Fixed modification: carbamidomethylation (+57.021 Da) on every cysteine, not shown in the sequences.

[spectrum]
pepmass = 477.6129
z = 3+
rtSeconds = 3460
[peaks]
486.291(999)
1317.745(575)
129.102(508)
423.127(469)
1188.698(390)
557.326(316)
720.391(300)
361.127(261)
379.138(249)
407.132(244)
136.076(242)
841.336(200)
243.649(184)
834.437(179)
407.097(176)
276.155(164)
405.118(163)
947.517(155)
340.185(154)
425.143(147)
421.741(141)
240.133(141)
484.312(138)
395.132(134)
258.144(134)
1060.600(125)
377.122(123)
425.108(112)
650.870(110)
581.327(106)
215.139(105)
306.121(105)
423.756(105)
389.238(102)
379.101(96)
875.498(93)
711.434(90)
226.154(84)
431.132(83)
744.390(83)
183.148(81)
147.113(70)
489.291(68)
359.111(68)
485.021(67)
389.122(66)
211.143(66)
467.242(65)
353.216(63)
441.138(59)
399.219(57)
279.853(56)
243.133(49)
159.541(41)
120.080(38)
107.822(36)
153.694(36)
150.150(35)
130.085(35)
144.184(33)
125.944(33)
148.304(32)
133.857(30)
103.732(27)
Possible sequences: {"IEKLLNYAPLEK": "very strong, 99%"}
Calculated monoisotopic mass: 1429.8181 Da
Error: -0.8 ppm
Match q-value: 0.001
From protein: DNA-directed RNA polymerases I, II, and III subunit RPABC5 (POLR2L, P62875)
Observed mass: 1429.817 Da
Fragment matches: 147.113: y1, 276.155: y2, 389.238: y3, 486.291: y4, 243.649: y4++, 557.326: y5, 720.391: y6, 834.437: y7, 947.517: y8, 1060.600: y9, 1188.698: y10, 1317.745: y11, 243.133: b2, 484.312: b4, 711.434: b6, 129.102: y1-H2O, 130.085: y1-NH3, 258.144: y2-H2O, 353.216: b3-H2O, 215.139: a2, 183.148: internal PL-CO, 211.143: internal PL, 340.185: internal PLE, 136.076: immonium Y

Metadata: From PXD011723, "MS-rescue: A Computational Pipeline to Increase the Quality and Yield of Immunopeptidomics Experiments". The sample under study is from Homo sapiens. The analysis was done without digesting the sample with a protease. Spectra were acquired on Orbitrap Fusion Lumos.